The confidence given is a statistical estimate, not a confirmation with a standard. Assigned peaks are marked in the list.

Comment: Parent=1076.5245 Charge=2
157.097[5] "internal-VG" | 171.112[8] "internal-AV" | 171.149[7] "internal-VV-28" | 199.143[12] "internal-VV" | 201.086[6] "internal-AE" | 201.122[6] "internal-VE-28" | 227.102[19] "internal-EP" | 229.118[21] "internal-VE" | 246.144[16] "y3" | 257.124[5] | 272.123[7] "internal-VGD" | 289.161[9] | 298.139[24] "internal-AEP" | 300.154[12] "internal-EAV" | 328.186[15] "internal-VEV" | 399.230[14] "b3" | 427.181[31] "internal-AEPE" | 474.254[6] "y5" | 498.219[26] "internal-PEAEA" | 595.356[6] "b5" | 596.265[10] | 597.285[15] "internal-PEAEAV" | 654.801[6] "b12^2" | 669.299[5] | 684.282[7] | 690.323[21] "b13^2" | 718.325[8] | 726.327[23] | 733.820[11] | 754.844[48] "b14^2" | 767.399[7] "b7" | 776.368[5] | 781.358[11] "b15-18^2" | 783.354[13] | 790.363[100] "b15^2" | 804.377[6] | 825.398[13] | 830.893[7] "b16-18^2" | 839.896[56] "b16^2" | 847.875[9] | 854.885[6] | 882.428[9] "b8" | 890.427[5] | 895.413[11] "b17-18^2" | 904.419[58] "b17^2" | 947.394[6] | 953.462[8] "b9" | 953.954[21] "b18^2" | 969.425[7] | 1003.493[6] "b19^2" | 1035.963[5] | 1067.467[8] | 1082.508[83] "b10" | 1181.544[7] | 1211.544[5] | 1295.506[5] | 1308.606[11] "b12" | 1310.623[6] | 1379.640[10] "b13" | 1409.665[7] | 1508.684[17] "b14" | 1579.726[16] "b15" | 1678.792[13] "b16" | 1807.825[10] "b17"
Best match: IERPVGDDAEPEAEAVEVVGA
Assignment confidence: 99%
Calculated mass: 2151.0332 Da
Backbone bonds with an ion: 14 of 20
Protein: Small ribosomal subunit protein eS1 (Mp_6g02810, A0AAF6BMW7)
Location: 243-263
Protein's organism: Marchantia polymorpha
Precursor neutral mass: 2151.034 Da
Residues the ladder does not order: I1-R3, P4-V5, G6-D7, P11-E12, G20-A21

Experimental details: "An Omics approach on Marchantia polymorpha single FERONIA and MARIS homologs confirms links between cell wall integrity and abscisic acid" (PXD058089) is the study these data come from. In terms of species, the sample is from Marchantia polymorpha. The sample: run type: fraction series; material: thallus with rhizoids; pooled conditions: Tak-1, Tak-2, Mpfer-1, Mpmri-1; extract: strong cation exchange fractionation; fraction: SCX fraction 5. The peptides result from digestion with trypsin. The peptide ions were fragmented by HCD; the mass spectrometer was Q Exactive Plus.